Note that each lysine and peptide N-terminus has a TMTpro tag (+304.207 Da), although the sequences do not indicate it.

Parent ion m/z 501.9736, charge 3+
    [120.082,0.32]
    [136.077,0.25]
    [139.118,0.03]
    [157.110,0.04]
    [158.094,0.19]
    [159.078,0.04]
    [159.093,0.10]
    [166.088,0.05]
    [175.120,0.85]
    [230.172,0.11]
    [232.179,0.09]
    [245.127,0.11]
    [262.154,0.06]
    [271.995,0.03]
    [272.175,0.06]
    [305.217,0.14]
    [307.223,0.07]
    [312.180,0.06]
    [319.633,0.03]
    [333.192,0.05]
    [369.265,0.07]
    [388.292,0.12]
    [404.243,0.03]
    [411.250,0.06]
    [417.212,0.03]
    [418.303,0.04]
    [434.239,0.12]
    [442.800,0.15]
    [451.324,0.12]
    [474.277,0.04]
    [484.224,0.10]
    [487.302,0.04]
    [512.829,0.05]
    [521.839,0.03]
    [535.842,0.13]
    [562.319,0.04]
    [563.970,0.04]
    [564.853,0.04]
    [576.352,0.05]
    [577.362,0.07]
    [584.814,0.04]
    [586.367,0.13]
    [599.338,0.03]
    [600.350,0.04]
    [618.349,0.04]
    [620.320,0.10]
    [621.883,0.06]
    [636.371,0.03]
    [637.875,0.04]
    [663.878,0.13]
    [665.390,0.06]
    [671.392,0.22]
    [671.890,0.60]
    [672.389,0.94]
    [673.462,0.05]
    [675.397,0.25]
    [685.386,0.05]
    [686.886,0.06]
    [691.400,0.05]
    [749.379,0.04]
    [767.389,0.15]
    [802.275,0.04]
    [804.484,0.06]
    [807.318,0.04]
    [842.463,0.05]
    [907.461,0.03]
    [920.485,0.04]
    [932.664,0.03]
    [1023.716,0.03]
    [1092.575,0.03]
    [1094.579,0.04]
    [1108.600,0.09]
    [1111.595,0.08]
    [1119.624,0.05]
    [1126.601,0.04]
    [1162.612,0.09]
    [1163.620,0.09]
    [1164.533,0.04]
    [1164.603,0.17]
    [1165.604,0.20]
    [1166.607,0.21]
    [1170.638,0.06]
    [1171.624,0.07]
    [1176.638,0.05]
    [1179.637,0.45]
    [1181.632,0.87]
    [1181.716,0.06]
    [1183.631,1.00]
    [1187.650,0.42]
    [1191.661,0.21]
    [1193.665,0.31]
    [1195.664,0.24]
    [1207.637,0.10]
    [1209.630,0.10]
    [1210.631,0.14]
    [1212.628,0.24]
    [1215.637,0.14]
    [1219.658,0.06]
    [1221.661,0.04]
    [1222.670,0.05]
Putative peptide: KFWTASR
Estimated confidence: secure, 99%
Mods: only the fixed ones; Molecular formula: C58[13C]14H112N14[15N]4O16; Theoretical neutral mass: 1502.8855 Da; Mass error: +9.0 ppm; Matched intensity: 22%; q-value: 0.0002; Residues the ladder does not order: none
Peak labels:
| m/z | ion |
|---|---|
| 175.120 | y1 |
| 262.154 | y2 |
| 333.192 | y3 |
| 434.239 | y4 |
| 620.320 | y5 |
| 767.389 | y6 |
| 369.265 | b1^2 |
| 442.800 | b2^2 |
| 535.842 | b3^2 |
| 586.367 | b4^2 |
| 621.883 | b5^2 |
| 157.110 | y1-18 |
| 158.094 | y1-17 |
| 245.127 | y2-17 |
| 417.212 | y4-17 |
| 749.379 | y6-18 |
| 577.362 | b4-18^2 |
| 120.082 | immonium F |
| 159.093 | immonium W |
| 305.217 | cleaved tag |

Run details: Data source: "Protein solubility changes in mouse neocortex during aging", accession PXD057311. Organism: Mus musculus. Conditions of this sample: run type: fraction series; material: neocortex; fraction: basic pH fraction 42. Protein cleavage by trypsin. Which instrument and fragmentation? Orbitrap Exploris 480 and HCD.